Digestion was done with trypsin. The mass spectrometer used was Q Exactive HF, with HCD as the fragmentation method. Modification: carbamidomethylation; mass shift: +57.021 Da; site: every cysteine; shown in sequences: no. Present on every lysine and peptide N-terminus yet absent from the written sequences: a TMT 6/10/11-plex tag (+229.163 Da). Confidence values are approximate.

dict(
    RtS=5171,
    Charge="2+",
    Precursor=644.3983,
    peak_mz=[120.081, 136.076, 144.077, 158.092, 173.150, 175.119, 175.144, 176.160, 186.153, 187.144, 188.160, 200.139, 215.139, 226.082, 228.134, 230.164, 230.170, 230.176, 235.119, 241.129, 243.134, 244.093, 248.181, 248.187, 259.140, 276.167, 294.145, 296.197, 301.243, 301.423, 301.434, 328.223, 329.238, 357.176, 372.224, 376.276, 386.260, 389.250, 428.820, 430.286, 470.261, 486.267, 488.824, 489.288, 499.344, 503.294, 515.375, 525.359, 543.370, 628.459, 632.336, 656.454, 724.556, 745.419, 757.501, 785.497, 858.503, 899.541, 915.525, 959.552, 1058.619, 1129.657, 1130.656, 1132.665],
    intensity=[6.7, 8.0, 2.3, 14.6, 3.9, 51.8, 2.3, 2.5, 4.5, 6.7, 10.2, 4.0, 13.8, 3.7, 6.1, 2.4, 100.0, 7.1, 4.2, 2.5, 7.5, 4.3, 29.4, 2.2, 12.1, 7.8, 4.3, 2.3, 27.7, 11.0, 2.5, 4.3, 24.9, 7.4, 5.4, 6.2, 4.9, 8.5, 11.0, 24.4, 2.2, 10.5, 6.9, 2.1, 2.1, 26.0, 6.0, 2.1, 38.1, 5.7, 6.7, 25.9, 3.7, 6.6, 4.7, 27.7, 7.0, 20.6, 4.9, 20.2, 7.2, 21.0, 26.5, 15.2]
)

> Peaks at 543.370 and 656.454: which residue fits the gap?
The observed gap, 113.084, agrees with the residue mass of leucine or isoleucine (L/I), 113.084.

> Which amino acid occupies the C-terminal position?
Arginine (R)

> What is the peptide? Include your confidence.
VTLLENLTR [almost certain]

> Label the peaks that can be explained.
* 175.119 = y(1) +R
* 276.167 = y(2) +T
* 389.250 = y(3) +L
* 503.294 = y(4) +N
* 632.336 = y(5) +E
* 745.419 = y(6) +L
* 858.503 = y(7) +L
* 959.552 = y(8) +T
* 329.238 = b(1) +V
* 430.286 = b(2) +T
* 543.370 = b(3) +L
* 656.454 = b(4) +L
* 785.497 = b(5) +E
* 899.541 = b(6) +N
* 158.092 = y(1)-NH3
* 259.140 = y(2)-NH3
* 372.224 = y(3)-NH3
* 486.267 = y(4)-NH3
* 525.359 = b(3)-H2O
* 301.243 = a(1)
* 515.375 = a(3)
* 628.459 = a(4)
* 757.501 = a(5)
* 187.144 = internal-TL-CO
* 200.139 = internal-NL-CO
* 215.139 = internal-TL
* 226.082 = internal-EN-H2O
* 228.134 = internal-NL
* 243.134 = internal-LE
* 244.093 = internal-EN
* 328.223 = internal-TLL
* 357.176 = internal-LEN
* 470.261 = internal-LLEN
* 230.170 = whole tag